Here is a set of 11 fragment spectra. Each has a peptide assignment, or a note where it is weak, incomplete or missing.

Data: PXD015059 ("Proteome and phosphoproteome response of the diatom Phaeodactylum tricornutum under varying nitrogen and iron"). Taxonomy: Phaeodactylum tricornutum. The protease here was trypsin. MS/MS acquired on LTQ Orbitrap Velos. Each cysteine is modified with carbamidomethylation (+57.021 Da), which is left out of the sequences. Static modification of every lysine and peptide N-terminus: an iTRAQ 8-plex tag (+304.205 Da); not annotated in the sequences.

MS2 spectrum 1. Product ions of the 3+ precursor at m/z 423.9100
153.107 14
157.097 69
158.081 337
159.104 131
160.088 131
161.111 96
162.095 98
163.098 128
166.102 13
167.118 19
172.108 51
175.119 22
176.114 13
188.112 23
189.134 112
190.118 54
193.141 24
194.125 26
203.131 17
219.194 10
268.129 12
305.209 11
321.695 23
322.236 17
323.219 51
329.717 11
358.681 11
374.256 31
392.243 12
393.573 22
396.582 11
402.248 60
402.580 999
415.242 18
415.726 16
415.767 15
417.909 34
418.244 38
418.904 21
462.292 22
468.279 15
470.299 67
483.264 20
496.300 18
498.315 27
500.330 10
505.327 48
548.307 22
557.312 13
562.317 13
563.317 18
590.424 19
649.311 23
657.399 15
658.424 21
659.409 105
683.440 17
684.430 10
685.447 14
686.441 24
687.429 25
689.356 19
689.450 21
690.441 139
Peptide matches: unidentified

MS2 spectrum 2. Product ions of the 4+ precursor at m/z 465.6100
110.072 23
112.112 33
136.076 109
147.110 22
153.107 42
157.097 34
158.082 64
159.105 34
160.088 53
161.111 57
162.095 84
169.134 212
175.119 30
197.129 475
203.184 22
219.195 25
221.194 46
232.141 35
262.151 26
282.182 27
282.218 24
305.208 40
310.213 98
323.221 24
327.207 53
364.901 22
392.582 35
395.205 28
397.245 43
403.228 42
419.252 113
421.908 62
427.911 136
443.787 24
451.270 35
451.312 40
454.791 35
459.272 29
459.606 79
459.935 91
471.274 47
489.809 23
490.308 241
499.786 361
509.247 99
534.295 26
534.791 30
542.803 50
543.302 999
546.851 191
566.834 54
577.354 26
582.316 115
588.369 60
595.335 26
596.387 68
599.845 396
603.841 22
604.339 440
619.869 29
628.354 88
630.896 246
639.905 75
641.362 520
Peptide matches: unassigned

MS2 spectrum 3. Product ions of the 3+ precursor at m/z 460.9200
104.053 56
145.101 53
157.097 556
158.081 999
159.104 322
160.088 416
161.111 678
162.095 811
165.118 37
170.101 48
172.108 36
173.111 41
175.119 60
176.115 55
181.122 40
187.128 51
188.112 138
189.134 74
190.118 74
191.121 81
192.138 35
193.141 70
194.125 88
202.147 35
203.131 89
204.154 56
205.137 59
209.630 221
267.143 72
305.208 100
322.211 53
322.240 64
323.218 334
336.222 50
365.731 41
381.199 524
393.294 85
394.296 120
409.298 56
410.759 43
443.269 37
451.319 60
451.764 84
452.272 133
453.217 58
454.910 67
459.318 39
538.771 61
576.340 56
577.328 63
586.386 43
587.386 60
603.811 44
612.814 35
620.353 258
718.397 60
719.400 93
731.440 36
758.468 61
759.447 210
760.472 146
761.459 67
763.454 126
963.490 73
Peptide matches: no confident match

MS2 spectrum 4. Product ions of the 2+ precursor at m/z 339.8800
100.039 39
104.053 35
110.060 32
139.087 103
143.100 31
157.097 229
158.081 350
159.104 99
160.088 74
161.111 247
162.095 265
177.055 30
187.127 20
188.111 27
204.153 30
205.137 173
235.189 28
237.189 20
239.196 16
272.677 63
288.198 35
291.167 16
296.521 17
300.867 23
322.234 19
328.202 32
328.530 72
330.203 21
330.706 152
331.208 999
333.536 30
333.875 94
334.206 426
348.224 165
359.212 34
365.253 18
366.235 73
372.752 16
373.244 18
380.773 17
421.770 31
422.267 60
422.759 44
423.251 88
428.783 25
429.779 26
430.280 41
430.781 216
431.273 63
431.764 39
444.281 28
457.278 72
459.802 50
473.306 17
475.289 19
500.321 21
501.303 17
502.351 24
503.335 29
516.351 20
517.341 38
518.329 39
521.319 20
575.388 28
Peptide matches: no peptide assigned

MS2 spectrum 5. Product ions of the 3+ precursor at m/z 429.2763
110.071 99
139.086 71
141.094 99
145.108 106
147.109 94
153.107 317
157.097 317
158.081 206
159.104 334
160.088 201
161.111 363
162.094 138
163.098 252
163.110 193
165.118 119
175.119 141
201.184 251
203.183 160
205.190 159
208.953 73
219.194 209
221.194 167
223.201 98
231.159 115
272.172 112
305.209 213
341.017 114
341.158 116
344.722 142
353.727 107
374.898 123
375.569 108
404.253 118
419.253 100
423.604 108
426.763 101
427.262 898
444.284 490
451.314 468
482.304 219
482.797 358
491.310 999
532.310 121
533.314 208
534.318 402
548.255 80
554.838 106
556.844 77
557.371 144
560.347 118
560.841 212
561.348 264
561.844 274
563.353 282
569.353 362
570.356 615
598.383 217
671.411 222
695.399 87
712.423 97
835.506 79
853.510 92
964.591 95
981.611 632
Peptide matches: no reliable match

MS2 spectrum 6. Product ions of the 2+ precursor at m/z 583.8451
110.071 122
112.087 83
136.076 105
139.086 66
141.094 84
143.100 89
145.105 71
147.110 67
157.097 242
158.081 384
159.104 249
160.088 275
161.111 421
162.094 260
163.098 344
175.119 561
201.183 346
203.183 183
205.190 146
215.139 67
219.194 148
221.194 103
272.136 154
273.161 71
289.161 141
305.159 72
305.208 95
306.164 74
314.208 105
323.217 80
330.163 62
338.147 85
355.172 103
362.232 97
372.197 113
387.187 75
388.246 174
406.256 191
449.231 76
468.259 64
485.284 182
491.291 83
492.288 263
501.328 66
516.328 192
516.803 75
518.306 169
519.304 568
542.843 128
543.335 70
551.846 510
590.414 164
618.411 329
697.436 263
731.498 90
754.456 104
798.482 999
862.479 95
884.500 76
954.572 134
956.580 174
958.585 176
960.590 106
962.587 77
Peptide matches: {"TLVLM(+15.99)NR": "75%"}
Ions assigned:
110.071 122 none
112.087 83 immonium R-NH3
136.076 105 none
139.086 66 none
141.094 84 none
143.100 89 none
145.105 71 none
147.110 67 none
157.097 242 none
158.081 384 none
159.104 249 none
160.088 275 none
161.111 421 none
162.094 260 none
163.098 344 none
175.119 561 y1
201.183 346 none
203.183 183 none
205.190 146 none
215.139 67 none
219.194 148 none
221.194 103 none
272.136 154 y2-NH3
273.161 71 none
289.161 141 y2
305.159 72 none
305.208 95 none
306.164 74 none
314.208 105 none
323.217 80 none
330.163 62 none
338.147 85 none
355.172 103 none
362.232 97 none
372.197 113 y3-CH4SO
387.187 75 none
388.246 174 none
406.256 191 b1
449.231 76 none
468.259 64 none
485.284 182 y4-CH4SO
491.291 83 none
492.288 263 none
501.328 66 b2-H2O
516.328 192 none
516.803 75 none
518.306 169 none
519.304 568 none
542.843 128 none
543.335 70 none
551.846 510 precursor-CH4SO++
590.414 164 a3
618.411 329 b3
697.436 263 y6-CH4SO
731.498 90 b4
754.456 104 none
798.482 999 none
862.479 95 none
884.500 76 none
954.572 134 none
956.580 174 none
958.585 176 none
960.590 106 none
962.587 77 none

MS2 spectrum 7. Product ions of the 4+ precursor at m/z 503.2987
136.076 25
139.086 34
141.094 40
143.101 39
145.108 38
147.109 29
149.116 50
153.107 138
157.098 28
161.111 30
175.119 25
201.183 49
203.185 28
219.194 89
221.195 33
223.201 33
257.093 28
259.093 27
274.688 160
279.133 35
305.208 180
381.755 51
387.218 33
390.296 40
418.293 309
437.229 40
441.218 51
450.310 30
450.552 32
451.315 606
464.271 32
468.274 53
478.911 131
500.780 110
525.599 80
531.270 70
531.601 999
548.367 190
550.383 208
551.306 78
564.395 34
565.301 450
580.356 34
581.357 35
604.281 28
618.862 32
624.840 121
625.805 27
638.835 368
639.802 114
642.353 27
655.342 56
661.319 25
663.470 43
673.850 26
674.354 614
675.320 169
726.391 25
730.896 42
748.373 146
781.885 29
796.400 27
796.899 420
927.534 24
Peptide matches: {"M(+15.99)ALHLNEFALVK": "85%"}
Modified residues: oxidation on M1
Calculated monoisotopic mass: 2009.1593 Da
Bonds covered: 7 of 11
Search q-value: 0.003
Source protein: Small-subunit processome Utp12 domain-containing protein (PHATR_25666, B5Y4T9)
Residues: 754-765
Taxon: Phaeodactylum tricornutum
Ions assigned:
136.076 25 none
139.086 34 none
141.094 40 none
143.101 39 none
145.108 38 none
147.109 29 none
149.116 50 none
153.107 138 none
157.098 28 none
161.111 30 none
175.119 25 none
201.183 49 none
203.185 28 none
219.194 89 none
221.195 33 none
223.201 33 none
257.093 28 none
259.093 27 none
274.688 160 none
279.133 35 none
305.208 180 none
381.755 51 none
387.218 33 b4++
390.296 40 none
418.293 309 none
437.229 40 none
441.218 51 none
450.310 30 none
450.552 32 none
451.315 606 y1
464.271 32 none
468.274 53 none
478.911 131 none
500.780 110 b6++
525.599 80 none
531.270 70 none
531.601 999 none
548.367 190 none
550.383 208 y2
551.306 78 none
564.395 34 none
565.301 450 b7++
580.356 34 none
581.357 35 none
604.281 28 none
618.862 32 none
624.840 121 none
625.805 27 none
638.835 368 b8++
639.802 114 none
642.353 27 none
655.342 56 none
661.319 25 none
663.470 43 y3
673.850 26 none
674.354 614 b9++
675.320 169 none
726.391 25 none
730.896 42 b10++
748.373 146 none
781.885 29 none
796.400 27 none
796.899 420 none
927.534 24 none

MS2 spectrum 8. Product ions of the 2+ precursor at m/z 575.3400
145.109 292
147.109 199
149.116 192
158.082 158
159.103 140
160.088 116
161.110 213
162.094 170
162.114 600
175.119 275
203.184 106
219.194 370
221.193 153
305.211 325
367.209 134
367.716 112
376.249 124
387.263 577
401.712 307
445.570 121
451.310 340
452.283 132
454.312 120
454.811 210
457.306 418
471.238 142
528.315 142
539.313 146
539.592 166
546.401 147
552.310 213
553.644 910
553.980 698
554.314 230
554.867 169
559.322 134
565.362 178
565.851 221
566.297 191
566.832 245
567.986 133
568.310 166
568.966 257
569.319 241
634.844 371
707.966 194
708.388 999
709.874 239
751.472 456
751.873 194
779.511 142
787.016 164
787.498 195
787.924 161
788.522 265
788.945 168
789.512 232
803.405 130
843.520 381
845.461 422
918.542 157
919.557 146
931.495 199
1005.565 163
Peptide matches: no peptide assigned

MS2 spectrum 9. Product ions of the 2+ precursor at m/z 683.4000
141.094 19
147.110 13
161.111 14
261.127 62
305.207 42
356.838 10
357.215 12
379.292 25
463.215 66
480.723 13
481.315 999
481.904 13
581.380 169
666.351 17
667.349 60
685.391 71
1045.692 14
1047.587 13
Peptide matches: not identified

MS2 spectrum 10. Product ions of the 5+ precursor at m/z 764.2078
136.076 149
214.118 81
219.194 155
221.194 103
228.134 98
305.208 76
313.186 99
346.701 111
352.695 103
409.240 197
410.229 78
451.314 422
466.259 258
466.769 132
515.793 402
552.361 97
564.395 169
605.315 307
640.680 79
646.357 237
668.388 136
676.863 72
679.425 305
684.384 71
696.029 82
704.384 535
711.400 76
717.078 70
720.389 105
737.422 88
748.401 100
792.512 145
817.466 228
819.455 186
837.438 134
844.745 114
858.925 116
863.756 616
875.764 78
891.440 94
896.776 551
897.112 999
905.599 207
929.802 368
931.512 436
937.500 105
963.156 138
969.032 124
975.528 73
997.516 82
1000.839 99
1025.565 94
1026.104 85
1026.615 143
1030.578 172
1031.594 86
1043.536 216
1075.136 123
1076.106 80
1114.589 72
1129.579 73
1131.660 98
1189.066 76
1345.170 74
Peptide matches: {"NADVINVVVGGVVAEKGTHDELM(+15.99)AGDTYYR": "90%"}
Modified residues: oxidation on M23
Calculated monoisotopic mass: 3815.9614 Da
Bonds covered: 8 of 29
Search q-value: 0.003
Source protein: ABC transporter (PHATRDRAFT_21548, B7G341)
Residues: 636-665
Taxon: Phaeodactylum tricornutum
Ions assigned:
136.076 149 immonium Y
214.118 81 int VGG
219.194 155 none
221.194 103 none
228.134 98 none
305.208 76 none
313.186 99 int NVV
346.701 111 none
352.695 103 none
409.240 197 none
410.229 78 none
451.314 422 none
466.259 258 none
466.769 132 none
515.793 402 none
552.361 97 none
564.395 169 none
605.315 307 b3
640.680 79 none
646.357 237 none
668.388 136 none
676.863 72 none
679.425 305 none
684.384 71 none
696.029 82 none
704.384 535 b4
711.400 76 none
717.078 70 none
720.389 105 none
737.422 88 none
748.401 100 none
792.512 145 none
817.466 228 b5
819.455 186 none
837.438 134 none
844.745 114 y20+++
858.925 116 none
863.756 616 y21+++
875.764 78 none
891.440 94 none
896.776 551 y22+++
897.112 999 y22+++ iso1
905.599 207 none
929.802 368 y23+++
931.512 436 b6
937.500 105 none
963.156 138 none
969.032 124 none
975.528 73 none
997.516 82 none
1000.839 99 y25+++
1025.565 94 none
1026.104 85 none
1026.615 143 none
1030.578 172 b7
1031.594 86 none
1043.536 216 none
1075.136 123 none
1076.106 80 none
1114.589 72 none
1129.579 73 none
1131.660 98 none
1189.066 76 none
1345.170 74 none

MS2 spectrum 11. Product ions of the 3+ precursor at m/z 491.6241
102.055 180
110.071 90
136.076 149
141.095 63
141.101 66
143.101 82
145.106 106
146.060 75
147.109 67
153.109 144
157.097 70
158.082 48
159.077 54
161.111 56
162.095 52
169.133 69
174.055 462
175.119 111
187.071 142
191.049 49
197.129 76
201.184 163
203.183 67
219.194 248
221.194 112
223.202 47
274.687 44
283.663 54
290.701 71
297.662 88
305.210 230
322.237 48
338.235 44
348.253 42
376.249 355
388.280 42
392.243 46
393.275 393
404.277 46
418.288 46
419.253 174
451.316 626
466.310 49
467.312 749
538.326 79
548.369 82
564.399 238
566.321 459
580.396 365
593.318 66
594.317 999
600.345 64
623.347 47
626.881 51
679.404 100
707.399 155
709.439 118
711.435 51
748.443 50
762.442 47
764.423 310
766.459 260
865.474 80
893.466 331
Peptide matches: {"NFPVM(+15.99)IK": "70%"}
Ions assigned:
102.055 180 none
110.071 90 none
136.076 149 none
141.095 63 none
141.101 66 none
143.101 82 none
145.106 106 none
146.060 75 none
147.109 67 none
153.109 144 none
157.097 70 none
158.082 48 none
159.077 54 none
161.111 56 none
162.095 52 none
169.133 69 none
174.055 462 none
175.119 111 none
187.071 142 none
191.049 49 none
197.129 76 none
201.184 163 none
203.183 67 none
219.194 248 none
221.194 112 none
223.202 47 none
274.687 44 none
283.663 54 none
290.701 71 none
297.662 88 none
305.210 230 tag ion
322.237 48 none
338.235 44 none
348.253 42 none
376.249 355 none
388.280 42 none
392.243 46 none
393.275 393 none
404.277 46 none
418.288 46 none
419.253 174 b1
451.316 626 y1
466.310 49 none
467.312 749 none
538.326 79 a2
548.369 82 none
564.399 238 y2
566.321 459 b2
580.396 365 none
593.318 66 none
594.317 999 none
600.345 64 none
623.347 47 none
626.881 51 none
679.404 100 none
707.399 155 none
709.439 118 none
711.435 51 y3
748.443 50 none
762.442 47 b4
764.423 310 none
766.459 260 none
865.474 80 none
893.466 331 none